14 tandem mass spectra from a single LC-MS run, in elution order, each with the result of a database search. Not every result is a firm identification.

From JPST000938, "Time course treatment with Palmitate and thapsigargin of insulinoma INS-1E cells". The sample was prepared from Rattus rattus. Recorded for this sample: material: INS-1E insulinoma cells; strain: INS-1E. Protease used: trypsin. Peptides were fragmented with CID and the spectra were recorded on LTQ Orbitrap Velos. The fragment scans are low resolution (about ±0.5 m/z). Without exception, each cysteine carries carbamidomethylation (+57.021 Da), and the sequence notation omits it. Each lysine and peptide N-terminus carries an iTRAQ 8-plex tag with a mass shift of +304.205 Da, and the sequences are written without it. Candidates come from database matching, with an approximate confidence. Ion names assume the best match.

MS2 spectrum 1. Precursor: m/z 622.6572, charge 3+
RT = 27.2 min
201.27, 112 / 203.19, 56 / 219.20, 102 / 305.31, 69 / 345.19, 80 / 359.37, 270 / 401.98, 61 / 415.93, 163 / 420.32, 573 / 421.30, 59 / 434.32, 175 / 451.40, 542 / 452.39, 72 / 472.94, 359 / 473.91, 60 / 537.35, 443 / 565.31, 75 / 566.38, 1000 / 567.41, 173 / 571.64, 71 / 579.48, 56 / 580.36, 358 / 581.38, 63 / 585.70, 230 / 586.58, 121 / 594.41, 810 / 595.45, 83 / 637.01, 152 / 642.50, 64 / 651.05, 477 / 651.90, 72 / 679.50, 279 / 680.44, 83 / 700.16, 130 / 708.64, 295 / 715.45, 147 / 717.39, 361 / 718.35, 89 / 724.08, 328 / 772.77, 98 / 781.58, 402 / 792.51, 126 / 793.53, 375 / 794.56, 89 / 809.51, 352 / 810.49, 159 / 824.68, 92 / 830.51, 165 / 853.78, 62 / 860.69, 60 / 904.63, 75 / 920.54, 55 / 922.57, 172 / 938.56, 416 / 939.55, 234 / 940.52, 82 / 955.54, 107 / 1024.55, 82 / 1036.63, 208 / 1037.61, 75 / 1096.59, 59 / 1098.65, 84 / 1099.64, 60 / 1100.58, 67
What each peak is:
359.37: b3++
415.93: b4++
420.32: b1
421.30: b1 M+1
434.32: y1-NH3
451.40: y1
452.39: y1 M+1
472.94: b5++
537.35: b6++
566.38: y2
567.41: y2 M+1
580.36: b2
581.38: b2 M+1
594.41: b7++
651.05: b8++
679.50: y3
680.44: y3 M+1
708.64: b9++
717.39: b3
718.35: b3 M+1
724.08: y9++
793.53: y4
794.56: y4 M+1
830.51: b4
904.63: y5-H2O
922.57: y5
1036.63: y6
1037.61: y6 M+1
Peptide call: N(deam)CHLNENIDK 0.99
Calculated monoisotopic mass: 1864.9563 Da
Intensity explained: 65%
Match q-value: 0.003
Measured neutral mass: 1864.950 Da
Residues whose order the peaks leave open: none

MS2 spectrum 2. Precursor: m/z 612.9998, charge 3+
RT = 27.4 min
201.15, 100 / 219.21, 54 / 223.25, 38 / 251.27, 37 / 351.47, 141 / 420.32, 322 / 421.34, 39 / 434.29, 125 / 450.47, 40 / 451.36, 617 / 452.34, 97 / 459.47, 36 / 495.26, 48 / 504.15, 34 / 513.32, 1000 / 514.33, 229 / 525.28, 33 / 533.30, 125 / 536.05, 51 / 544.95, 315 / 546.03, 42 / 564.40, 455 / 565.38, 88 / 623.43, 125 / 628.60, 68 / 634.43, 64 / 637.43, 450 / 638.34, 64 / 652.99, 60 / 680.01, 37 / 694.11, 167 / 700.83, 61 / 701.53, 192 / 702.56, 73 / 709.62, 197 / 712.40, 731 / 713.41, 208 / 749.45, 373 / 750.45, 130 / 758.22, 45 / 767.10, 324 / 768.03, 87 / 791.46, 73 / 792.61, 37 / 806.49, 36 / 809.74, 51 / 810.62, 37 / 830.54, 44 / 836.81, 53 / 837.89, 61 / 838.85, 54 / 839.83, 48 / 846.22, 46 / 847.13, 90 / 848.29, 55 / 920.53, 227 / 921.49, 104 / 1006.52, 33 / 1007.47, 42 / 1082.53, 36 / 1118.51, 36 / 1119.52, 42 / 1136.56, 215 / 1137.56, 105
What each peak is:
351.47: y3++
420.32: b1
421.34: b1 M+1
434.29: y1-NH3
451.36: y1
452.34: y1 M+1
459.47: y5++
495.26: b7-H2O++
533.30: b2
544.95: y7++
564.40: y2
565.38: y2 M+1
634.43: b3
637.43: b9++
652.99: y9++
694.11: b10++
701.53: y3
702.56: y3 M+1
709.62: y10++
749.45: b4
750.45: b4 M+1
806.49: b5
830.54: y4
920.53: b6
921.49: b6 M+1
1007.47: b7
1119.52: b8-NH3
1136.56: b8
1137.56: b8 M+1
Peptide call: DITDGNSEHLK 0.99
Calculated monoisotopic mass: 1835.9839 Da
Intensity explained: 54%
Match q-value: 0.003
Measured neutral mass: 1835.978 Da
Residues whose order the peaks leave open: none

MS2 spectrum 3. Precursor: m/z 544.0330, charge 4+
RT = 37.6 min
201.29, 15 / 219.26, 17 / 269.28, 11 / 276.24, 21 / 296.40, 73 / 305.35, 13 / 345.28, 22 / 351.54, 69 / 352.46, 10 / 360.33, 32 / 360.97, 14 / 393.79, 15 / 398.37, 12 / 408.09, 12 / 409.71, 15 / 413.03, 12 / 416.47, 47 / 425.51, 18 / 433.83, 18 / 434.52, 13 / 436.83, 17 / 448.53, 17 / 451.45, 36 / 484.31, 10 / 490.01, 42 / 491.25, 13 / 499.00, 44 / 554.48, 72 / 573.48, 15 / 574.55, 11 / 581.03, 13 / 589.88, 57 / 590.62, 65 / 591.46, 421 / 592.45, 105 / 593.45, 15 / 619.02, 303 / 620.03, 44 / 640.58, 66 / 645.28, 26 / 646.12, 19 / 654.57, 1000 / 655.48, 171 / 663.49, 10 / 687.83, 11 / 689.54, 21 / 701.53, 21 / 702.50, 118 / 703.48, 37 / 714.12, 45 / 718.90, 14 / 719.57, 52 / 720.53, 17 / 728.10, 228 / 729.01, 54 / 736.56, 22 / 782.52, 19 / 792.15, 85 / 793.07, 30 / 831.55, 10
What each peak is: -
Peptide call: no reliable match
Measured neutral mass: 2172.103 Da

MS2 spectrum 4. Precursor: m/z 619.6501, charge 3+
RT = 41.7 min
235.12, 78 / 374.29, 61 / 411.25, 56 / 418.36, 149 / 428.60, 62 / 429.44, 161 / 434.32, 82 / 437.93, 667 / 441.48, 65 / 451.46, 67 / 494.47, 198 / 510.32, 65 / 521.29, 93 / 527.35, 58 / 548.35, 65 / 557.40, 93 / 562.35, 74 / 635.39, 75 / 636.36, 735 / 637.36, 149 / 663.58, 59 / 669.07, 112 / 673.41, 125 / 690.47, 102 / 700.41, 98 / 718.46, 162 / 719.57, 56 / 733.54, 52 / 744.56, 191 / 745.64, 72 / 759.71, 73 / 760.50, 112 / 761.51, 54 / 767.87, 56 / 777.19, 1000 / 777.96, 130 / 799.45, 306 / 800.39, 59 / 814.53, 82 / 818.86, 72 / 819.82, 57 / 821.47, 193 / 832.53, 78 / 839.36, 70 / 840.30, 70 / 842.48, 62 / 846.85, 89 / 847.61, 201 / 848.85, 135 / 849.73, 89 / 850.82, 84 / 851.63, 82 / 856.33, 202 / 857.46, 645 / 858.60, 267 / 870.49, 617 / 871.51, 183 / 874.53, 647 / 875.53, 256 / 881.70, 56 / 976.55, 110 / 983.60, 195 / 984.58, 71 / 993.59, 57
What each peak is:
411.25: y3-NH3
437.93: y7++
494.47: y8++
510.32: y4-NH3
521.29: b2
527.35: y4
636.36: b3
637.36: b3 M+1
669.07: y11++
673.41: y5-NH3
690.47: y5
733.54: y12++
799.45: b4
800.39: b4 M+1
857.46: y7-NH3
858.60: y7-NH3 M+1
870.49: b5
871.51: b5 M+1
874.53: y7
875.53: y7 M+1
983.60: b6
984.58: b6 M+1
Peptide call: SEDYALPSYVD(-h2o)RR 0.75; alternatively something else 0.25
Measured neutral mass: 1855.928 Da

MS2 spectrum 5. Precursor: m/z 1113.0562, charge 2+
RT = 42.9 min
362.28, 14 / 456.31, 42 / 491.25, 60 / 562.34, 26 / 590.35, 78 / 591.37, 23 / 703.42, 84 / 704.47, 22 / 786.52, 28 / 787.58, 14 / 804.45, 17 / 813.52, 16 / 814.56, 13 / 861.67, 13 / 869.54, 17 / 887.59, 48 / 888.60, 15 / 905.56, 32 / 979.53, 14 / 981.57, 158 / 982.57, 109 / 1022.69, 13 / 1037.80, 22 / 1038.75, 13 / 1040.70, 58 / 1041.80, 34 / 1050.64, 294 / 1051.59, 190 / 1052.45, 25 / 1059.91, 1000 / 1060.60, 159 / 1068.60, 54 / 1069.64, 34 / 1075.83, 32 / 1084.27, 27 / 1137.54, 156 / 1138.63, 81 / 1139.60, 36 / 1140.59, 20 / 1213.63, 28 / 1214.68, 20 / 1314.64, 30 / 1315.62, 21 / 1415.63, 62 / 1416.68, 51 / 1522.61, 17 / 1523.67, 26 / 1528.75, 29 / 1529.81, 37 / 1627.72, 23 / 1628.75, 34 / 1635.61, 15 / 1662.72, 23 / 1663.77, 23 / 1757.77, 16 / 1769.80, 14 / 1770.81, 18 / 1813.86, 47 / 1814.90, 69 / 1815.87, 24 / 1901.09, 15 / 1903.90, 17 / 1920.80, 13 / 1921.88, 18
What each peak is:
362.28: b1
456.31: y4
491.25: b2
562.34: a3
590.35: b3
591.37: b3 M+1
703.42: b4
704.47: b4 M+1
786.52: b5-H2O
787.58: b5-H2O M+1
804.45: b5
813.52: y7
887.59: b6-H2O
888.60: b6-H2O M+1
905.56: b6
979.53: y9-H2O
1040.70: a7
1050.64: b7-H2O
1051.59: b7-H2O M+1
1068.60: b7
1069.64: b7 M+1
1769.80: b13
1770.81: b13 M+1
Peptide call: GEVITTYCP(ox)ANNEPIAR 0.70; alternatively something else 0.30
Measured neutral mass: 2224.098 Da

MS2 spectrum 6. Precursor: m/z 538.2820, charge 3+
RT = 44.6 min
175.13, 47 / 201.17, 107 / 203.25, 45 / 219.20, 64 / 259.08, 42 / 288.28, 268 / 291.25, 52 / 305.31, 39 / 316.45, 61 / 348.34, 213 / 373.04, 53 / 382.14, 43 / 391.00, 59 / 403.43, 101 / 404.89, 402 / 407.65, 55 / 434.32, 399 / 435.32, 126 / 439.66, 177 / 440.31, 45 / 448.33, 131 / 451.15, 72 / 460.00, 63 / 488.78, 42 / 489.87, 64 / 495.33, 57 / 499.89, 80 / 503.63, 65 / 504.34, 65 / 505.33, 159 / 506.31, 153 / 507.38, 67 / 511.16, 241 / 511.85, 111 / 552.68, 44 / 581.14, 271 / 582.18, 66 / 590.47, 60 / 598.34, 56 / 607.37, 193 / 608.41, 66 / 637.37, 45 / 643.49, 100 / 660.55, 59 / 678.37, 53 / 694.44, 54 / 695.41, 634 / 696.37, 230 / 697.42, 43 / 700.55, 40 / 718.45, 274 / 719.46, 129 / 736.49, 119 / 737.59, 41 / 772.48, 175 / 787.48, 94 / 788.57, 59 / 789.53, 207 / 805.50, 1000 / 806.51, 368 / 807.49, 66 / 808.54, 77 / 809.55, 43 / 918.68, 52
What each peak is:
175.13: y1
288.28: y2
348.34: b3++
403.43: y7++
404.89: b4++
434.32: b1
435.32: y3
448.33: b5++
460.00: y8++
607.37: y5
608.41: y5 M+1
678.37: b3-NH3
695.41: b3
696.37: b3 M+1
718.45: y6
719.46: y6 M+1
787.48: y7-H2O
788.57: y7-H2O M+1
805.50: y7
806.51: y7 M+1
808.54: b4
809.55: b4 M+1
918.68: y8
Peptide call: EM(ox)NLSE(-h2o)TAFIR 0.45; alternatively EM(ox)NLS(-h2o)ETAFIR 0.45
Measured neutral mass: 1611.824 Da

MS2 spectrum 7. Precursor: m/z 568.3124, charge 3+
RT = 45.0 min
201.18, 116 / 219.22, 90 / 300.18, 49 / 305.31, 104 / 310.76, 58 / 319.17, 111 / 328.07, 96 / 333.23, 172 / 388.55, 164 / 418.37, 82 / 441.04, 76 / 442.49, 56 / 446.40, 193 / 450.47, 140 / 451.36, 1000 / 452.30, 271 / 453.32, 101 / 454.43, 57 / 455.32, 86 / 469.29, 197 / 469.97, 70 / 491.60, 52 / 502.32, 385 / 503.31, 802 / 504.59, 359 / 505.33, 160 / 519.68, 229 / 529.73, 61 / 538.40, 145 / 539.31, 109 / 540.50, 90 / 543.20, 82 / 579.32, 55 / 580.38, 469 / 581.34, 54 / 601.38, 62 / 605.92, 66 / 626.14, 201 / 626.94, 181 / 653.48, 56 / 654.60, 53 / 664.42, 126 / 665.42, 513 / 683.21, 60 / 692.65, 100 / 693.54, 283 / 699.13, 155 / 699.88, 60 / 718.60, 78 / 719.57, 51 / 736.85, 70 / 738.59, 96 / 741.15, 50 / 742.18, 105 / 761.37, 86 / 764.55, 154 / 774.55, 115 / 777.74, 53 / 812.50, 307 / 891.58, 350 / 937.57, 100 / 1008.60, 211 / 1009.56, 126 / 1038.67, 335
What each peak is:
446.40: y5++ or b5-H2O++
451.36: y1
455.32: b5++
538.40: a2
665.42: b3
693.54: y3
812.50: b4
891.58: y5
1038.67: y6
Peptide call: M(ox)NVFD(-h2o)TELK 0.45; alternatively M(ox)NVFDT(-h2o)ELK 0.40
Measured neutral mass: 1701.915 Da

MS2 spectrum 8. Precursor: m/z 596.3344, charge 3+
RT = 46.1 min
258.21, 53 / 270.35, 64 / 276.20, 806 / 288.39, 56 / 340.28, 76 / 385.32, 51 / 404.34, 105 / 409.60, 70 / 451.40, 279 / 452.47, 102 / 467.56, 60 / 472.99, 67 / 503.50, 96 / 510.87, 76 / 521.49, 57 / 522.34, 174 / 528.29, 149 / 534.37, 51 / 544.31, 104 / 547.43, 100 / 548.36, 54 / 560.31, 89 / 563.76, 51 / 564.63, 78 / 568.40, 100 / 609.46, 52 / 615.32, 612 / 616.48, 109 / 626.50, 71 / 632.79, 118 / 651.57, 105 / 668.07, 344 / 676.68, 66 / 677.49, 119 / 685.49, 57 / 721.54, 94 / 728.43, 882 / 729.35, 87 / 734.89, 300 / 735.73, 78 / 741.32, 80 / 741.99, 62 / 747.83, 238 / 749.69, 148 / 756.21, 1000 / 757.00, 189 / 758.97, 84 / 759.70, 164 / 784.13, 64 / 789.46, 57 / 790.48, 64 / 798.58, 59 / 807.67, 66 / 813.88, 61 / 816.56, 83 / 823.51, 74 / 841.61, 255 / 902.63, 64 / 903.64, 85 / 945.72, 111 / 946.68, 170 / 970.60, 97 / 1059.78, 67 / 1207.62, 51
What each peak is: -
Peptide call: no confident match
Measured neutral mass: 1785.981 Da

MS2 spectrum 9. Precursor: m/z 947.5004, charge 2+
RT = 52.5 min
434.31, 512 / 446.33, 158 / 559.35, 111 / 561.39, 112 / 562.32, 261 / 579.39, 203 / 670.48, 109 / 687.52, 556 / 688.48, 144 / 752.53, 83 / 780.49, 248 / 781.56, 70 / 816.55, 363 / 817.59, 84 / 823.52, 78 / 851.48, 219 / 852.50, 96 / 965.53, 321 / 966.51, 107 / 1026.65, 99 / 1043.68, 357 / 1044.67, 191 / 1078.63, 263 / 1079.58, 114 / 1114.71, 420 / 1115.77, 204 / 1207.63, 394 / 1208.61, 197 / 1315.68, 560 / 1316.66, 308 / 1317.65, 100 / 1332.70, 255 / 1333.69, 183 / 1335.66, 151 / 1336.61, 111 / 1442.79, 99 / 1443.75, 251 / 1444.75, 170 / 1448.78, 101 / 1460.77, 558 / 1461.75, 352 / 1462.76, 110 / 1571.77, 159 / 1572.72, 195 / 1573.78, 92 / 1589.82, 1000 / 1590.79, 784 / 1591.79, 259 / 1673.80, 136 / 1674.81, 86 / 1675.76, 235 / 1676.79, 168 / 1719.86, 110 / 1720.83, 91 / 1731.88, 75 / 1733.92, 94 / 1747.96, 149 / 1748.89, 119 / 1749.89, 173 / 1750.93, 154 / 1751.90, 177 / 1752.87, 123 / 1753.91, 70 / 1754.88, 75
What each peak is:
434.31: b1
446.33: y4
559.35: y5
562.32: b2
670.48: y6-NH3
687.52: y6
688.48: y6 M+1
752.53: a3
780.49: b3
781.56: b3 M+1
816.55: y7
817.59: y7 M+1
823.52: a4
851.48: b4
852.50: b4 M+1
965.53: b5
966.51: b5 M+1
1026.65: y9-NH3
1043.68: y9
1044.67: y9 M+1
1078.63: b6
1079.58: b6 M+1
1114.71: y10
1115.77: y10 M+1
1207.63: b7
1208.61: b7 M+1
1332.70: y11
1333.69: y11 M+1
1335.66: b8
1336.61: b8 M+1
1442.79: y12-H2O
1443.75: y12-NH3
1444.75: y12-NH3 M+1
1448.78: b9
1460.77: y12
1461.75: y12 M+1
1589.82: b11-NH3
1590.79: b11-NH3 M+1
1719.86: b12
1720.83: b12 M+1
Peptide call: EQW(diox)ANLEQLSAIR 0.90
Calculated monoisotopic mass: 1892.9899 Da
Intensity explained: 72%
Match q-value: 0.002
Measured neutral mass: 1892.986 Da
Residues whose order the peaks leave open: S10-I12

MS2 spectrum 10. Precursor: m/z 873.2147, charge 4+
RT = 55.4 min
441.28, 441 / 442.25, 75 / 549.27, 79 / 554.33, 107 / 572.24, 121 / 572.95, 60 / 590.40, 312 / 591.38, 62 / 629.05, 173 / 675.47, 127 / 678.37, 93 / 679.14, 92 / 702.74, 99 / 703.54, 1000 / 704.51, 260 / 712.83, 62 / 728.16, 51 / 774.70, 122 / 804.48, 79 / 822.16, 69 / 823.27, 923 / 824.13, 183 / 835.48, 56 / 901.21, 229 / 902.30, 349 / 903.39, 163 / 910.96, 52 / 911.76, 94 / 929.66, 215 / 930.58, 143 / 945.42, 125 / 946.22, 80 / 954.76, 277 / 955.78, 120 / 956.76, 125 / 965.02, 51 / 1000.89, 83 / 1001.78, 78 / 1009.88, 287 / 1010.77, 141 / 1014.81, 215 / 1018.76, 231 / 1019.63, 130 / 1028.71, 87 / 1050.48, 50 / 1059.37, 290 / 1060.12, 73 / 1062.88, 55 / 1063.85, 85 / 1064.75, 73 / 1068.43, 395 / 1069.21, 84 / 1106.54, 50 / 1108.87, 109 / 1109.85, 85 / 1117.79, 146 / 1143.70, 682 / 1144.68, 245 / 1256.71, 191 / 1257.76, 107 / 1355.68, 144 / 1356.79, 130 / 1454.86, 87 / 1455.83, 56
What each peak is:
590.40: b3
591.38: b3 M+1
675.47: y5
703.54: b4
704.51: b4 M+1
728.16: b11++
774.70: y10++
804.48: y6
835.48: b13++
902.30: y12-H2O++
910.96: y12++
929.66: b6
930.58: b6 M+1
954.76: y13++
1018.76: y14++ or y8
1028.71: b7
1068.43: y15++
1108.87: y16-H2O++
1117.79: y16++
1143.70: b8
1144.68: b8 M+1
1256.71: b9
1257.76: b9 M+1
1355.68: b10
1356.79: b10 M+1
1454.86: b11
1455.83: b11 M+1
Peptide call: GLDIPEVDLVVQSCP(ox)PKDVESYIHR 0.55; alternatively GLDIPEVDLVVQSCPP(ox)KDVESYIHR 0.15; alternatively something else 0.30
Measured neutral mass: 3488.830 Da

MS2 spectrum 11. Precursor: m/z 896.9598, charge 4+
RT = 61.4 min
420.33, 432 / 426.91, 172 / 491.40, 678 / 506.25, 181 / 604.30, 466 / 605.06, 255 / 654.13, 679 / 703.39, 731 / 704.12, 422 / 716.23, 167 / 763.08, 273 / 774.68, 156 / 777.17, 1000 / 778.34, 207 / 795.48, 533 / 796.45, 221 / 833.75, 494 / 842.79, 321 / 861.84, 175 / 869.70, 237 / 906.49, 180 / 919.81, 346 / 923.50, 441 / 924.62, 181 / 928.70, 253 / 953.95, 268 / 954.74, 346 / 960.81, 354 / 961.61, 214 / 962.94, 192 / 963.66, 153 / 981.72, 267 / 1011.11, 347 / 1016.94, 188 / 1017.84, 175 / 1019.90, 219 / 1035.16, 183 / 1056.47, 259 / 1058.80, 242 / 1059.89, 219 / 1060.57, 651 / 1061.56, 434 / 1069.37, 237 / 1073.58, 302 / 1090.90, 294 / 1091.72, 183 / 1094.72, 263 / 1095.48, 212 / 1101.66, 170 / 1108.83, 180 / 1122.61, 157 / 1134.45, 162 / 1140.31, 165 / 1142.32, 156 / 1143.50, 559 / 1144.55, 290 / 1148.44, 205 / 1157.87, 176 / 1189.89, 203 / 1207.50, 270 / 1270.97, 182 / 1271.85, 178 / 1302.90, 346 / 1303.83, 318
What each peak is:
420.33: b1
426.91: b2++
491.40: b3++
506.25: y3
604.30: y8++ or b5++
654.13: b6++
703.39: b7++
774.68: y11++
777.17: b8++
795.48: y5
796.45: y5 M+1
833.75: b9++
906.49: y6-NH3
919.81: b11++
923.50: y6
924.62: y6 M+1
960.81: y15++
981.72: b3
1016.94: y16++
1019.90: b13++
1060.57: y7
1061.56: y7 M+1
1069.37: b14++
1090.90: y17++
1140.31: y18++
1189.89: b16++ or y19++
1207.50: y8
1302.90: y21++
Peptide call: DKEPEVVFIGDSLVQLM(ox)HQCEIW(diox)R 0.85; alternatively something else 0.15
Calculated monoisotopic mass: 3583.8264 Da
Intensity explained: 55%
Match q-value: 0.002
Measured neutral mass: 3583.810 Da
Residues whose order the peaks leave open: P4-V6, G10-D11, S12-L13, Q15-L16, C20-E21, I22-R24

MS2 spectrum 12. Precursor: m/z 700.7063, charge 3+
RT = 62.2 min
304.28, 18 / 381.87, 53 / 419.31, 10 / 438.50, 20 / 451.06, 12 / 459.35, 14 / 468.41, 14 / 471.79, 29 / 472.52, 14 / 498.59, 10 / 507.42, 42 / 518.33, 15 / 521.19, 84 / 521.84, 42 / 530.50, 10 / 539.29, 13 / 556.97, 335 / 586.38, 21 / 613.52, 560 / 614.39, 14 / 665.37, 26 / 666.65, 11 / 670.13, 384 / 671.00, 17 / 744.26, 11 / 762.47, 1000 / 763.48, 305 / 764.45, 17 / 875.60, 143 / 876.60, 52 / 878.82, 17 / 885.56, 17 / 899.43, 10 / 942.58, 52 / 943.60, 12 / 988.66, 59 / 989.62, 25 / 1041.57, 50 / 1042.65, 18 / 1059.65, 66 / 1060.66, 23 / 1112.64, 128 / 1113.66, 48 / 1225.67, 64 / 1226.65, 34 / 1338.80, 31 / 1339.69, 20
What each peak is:
381.87: y6++
471.79: b5++
518.33: y4
556.97: b7++
613.52: b8++
665.37: y5
670.13: b9++
762.47: y6
763.48: y6 M+1
875.60: y7
876.60: y7 M+1
942.58: b5
943.60: b5 M+1
988.66: y8
989.62: y8 M+1
1041.57: b6
1042.65: b6 M+1
1059.65: y9
1060.66: y9 M+1
1112.64: b7
1113.66: b7 M+1
1225.67: b8
1226.65: b8 M+1
1338.80: b9
1339.69: b9 M+1
Peptide call: YAW(diox)QGVALLPFVDER 0.85; alternatively something else 0.15
Calculated monoisotopic mass: 2099.0994 Da
Intensity explained: 89%
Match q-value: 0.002
Measured neutral mass: 2099.097 Da
Residues whose order the peaks leave open: Y1-G5, V12-R15

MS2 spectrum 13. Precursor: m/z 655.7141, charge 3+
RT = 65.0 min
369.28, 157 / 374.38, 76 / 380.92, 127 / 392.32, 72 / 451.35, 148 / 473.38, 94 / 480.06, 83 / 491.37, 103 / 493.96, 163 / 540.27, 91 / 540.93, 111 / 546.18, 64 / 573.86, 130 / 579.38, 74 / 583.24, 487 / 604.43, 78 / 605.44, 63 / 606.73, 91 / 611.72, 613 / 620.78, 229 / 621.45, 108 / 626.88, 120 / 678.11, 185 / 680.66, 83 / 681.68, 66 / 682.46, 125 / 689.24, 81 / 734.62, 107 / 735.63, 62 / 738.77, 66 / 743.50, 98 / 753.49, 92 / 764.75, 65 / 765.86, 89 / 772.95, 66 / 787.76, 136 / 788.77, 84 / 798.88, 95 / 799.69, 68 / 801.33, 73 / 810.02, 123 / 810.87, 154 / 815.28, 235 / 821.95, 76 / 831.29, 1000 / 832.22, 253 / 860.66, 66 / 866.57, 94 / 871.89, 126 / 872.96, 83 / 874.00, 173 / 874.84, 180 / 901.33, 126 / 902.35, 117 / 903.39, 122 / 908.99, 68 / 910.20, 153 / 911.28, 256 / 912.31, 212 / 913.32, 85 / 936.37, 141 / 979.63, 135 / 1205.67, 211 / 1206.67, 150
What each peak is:
380.92: b4++
392.32: b1
473.38: b2-H2O
491.37: b2
493.96: b6++
604.43: b3
611.72: y5
678.11: b10++
682.46: y6
734.62: b11++
743.50: b4-NH3
753.49: y7
787.76: y14++
810.02: b12++
866.57: y8
874.00: b13++
979.63: y9
1205.67: y11
1206.67: y11 M+1
Peptide call: SVLRPELLAAIEQLS, carrying a sodium ion in place of a proton (+21.982 Da) at an undetermined site 0.90
Measured neutral mass: 1964.120 Da

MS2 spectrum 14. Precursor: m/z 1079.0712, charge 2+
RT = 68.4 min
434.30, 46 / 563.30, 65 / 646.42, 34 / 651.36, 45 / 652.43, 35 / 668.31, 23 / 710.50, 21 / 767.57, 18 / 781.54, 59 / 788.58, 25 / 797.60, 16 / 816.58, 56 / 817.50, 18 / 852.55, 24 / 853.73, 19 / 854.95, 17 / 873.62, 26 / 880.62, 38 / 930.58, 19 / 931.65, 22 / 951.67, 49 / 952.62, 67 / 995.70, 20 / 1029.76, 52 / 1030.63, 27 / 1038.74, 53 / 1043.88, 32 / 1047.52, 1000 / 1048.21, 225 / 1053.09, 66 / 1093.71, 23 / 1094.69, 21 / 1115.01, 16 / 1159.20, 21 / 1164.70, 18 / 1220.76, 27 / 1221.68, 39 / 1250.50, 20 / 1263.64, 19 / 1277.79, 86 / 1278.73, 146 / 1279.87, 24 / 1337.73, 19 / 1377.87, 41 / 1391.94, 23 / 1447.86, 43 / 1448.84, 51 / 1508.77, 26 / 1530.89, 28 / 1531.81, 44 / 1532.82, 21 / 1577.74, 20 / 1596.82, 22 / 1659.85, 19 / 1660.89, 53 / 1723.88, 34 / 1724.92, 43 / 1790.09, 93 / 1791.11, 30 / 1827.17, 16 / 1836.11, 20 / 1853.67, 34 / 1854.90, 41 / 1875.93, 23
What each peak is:
434.30: b1
563.30: b2
651.36: y4-NH3
668.31: y4
710.50: b3
781.54: y5
852.55: a5
880.62: b5
951.67: y7
1047.52: y8-NH3
1093.71: b8
1220.76: y10
1263.64: b10
1277.79: y11
1447.86: y13
1577.74: y14-NH3
1723.88: y15
1724.92: y15 M+1
Peptide call: EEM(ox)GIGGVLGLLW(diox)FQR 0.90
Calculated monoisotopic mass: 2156.1243 Da
Intensity explained: 49%
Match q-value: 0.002
Measured neutral mass: 2156.128 Da
Residues whose order the peaks leave open: G4-I5, G7-V8, W13-R16